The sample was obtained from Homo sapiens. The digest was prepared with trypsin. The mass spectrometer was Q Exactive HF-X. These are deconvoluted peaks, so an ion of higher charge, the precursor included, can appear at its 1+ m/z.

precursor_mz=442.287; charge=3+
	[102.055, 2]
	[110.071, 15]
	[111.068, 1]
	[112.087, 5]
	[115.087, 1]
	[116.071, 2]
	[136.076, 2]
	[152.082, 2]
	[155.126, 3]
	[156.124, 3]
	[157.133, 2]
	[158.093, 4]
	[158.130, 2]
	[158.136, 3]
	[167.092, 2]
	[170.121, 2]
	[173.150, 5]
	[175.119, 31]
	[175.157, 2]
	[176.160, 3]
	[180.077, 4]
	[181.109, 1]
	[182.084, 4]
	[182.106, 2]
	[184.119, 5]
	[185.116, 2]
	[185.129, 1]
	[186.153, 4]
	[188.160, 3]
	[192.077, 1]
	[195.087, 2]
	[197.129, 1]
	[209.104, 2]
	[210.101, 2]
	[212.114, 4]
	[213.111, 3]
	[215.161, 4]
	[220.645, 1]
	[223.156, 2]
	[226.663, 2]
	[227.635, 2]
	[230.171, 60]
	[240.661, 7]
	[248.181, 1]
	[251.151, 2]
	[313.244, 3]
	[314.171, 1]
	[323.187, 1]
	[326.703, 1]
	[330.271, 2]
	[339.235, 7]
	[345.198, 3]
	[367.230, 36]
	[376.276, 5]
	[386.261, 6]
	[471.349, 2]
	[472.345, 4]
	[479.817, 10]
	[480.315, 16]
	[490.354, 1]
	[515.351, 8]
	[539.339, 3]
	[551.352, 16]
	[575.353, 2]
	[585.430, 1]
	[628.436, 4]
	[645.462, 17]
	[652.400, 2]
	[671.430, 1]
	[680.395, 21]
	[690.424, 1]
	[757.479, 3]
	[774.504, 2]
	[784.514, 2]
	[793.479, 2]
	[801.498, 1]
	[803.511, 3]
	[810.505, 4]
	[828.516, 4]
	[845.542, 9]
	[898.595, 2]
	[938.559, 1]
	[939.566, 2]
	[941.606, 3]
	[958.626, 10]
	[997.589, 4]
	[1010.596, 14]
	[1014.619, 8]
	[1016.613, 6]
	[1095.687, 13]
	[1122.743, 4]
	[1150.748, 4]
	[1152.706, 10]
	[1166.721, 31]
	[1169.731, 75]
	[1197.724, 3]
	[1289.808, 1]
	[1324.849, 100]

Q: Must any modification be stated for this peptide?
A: Yes. Mods: a TMT 6/10/11-plex tag on the N-terminus and a TMT 6/10/11-plex tag on K6.

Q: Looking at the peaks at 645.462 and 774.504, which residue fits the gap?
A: It works out to 129.042, which fits glutamate (E) (residue mass 129.043).

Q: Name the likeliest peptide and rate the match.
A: {"[+229.1629]-HLAEIK[+229.1629]R": "99%"}

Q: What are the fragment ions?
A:
102.055  immonium E
110.071  immonium H
112.087  immonium R-NH3
158.093  y1-NH3
175.119  y1
184.119  b1 2+
230.171  intact tag
240.661  b2 2+
314.171  LAE internal
339.235  a1
367.230  b1
479.817  y6 2+
480.315  b2
515.351  y2-NH3
551.352  b3
628.436  y3-NH3
645.462  y3
652.400  a4
671.430  AEIK[+229.1629] internal
680.395  b4
757.479  y4-NH3
774.504  y4
793.479  b5
828.516  y5-NH3
845.542  y5
941.606  y6-NH3
958.626  y6
1122.743  a6
1150.748  b6
1324.849  precursor

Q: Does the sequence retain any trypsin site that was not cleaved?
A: Count: 1. Location: after K6.